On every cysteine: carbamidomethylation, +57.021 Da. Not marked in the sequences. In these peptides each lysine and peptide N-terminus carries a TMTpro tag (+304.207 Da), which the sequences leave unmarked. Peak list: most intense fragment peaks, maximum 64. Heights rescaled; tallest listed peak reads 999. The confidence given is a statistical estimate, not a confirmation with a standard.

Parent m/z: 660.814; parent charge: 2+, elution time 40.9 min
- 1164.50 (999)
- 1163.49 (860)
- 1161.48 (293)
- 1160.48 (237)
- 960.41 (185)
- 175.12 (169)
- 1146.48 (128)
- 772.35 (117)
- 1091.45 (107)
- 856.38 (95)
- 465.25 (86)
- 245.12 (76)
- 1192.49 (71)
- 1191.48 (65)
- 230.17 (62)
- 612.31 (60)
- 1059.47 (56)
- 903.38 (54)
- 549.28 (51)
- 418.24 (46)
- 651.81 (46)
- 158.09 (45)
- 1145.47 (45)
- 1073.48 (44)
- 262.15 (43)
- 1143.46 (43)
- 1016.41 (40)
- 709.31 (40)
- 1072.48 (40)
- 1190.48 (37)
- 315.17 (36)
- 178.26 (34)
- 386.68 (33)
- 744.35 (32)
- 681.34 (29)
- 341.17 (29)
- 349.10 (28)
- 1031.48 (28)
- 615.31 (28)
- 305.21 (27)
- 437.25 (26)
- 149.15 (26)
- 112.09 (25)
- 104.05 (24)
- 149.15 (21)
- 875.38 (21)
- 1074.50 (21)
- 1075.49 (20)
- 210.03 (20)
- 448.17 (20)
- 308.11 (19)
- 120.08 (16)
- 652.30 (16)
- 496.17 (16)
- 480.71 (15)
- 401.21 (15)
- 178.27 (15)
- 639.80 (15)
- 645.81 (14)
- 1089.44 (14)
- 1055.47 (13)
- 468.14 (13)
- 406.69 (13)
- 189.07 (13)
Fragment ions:
| m/z | ion |
|---|---|
| 104.05 | imm M |
| 112.09 | imm R-NH3 |
| 120.08 | imm F |
| 158.09 | y1-NH3 |
| 175.12 | y1 |
| 245.12 | y2-NH3 |
| 262.15 | y2 |
| 305.21 | tag ion |
| 349.10 | internal-CMG |
| 401.21 | y4-NH3 |
| 418.24 | y4 |
| 437.25 | a1 |
| 448.17 | internal-CMGV |
| 465.25 | b1 |
| 496.17 | internal-FCMG |
| 549.28 | y5 |
| 612.31 | b2 |
| 651.81 | parent-H2O^2+ |
| 652.30 | parent-NH3^2+ |
| 709.31 | y6 |
| 744.35 | a3 |
| 772.35 | b3 |
| 856.38 | y7 |
| 903.38 | b4 |
| 960.41 | b5 |
| 1031.48 | a6 |
| 1059.47 | b6 |
First choice: CFCMGVSR
Match confidence: 99%
Could also be: n/a
Monoisotopic mass: 1319.6109 Da | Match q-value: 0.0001 | Order not shown by the fragments: none

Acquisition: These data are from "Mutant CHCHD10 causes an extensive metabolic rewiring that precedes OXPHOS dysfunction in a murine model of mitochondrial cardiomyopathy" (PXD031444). Sample species: Mus musculus. Recorded for this sample: material: heart. The peptides come from proteins digested with trypsin. The spectra come from Orbitrap Fusion Lumos, and fragmentation was by HCD.